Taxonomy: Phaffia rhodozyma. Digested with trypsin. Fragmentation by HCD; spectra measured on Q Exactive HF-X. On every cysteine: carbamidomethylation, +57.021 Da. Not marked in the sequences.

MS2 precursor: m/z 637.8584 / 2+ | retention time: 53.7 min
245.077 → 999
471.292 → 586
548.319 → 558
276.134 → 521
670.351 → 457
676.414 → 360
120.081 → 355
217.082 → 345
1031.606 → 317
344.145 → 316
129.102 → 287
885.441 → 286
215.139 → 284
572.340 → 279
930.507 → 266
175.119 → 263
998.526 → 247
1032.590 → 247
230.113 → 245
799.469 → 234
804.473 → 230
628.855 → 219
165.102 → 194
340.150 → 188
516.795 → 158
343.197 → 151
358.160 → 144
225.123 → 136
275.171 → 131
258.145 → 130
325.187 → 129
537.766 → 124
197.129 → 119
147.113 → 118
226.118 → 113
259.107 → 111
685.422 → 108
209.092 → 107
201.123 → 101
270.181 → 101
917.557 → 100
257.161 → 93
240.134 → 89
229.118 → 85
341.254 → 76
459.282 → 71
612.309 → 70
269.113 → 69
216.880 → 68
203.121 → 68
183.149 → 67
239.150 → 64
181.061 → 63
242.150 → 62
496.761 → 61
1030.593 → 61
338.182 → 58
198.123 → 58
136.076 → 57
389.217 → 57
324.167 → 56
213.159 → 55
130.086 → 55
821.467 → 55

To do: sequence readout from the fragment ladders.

Precursor: m/z 637.8584; charge: 2+; neutral mass: 1273.702 Da.

From the C-terminus, the y series, with water plus one proton (19.018) as its origin:
y1 175.119: +156.101 = R
y2 338.182: +163.063 = Y
y4 548.319: +210.137 = tentatively L/I + P, order unknown
y5 676.414: +128.095 = K
y6 804.473: +128.059 = Q
y7 917.557: +113.084 = L/I
y8 1032.590: +115.033 = D
MH+ exceeds the last y ion by 242.12, corresponding to tentatively E + L/I, or K + N, or N + Q, order unknown

So far the sequence reads {242.12}DLQK{210.137}YR, with masses in place of the unread parts. L stands for leucine or isoleucine, which have the same mass.

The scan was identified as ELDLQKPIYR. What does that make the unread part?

242.12 Da is EL, whose residues add up to 242.127.
210.137 Da is PI, whose residues add up to 210.137.
Its calculated mass is 1273.703 Da, and the precursor gives 1273.702.

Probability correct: 0.99
Matched peaks: y1 (175.119), y2 (338.182), y4 (548.319), y5 (676.414), y6 (804.473), y7 (917.557), y7^2 (459.282), y8 (1032.590), y8^2 (516.795), b3 (358.160), b2-H2O (225.123), b3-H2O (340.150), a2 (215.139), parent-H2O^2 (628.855), immonium Y (136.076)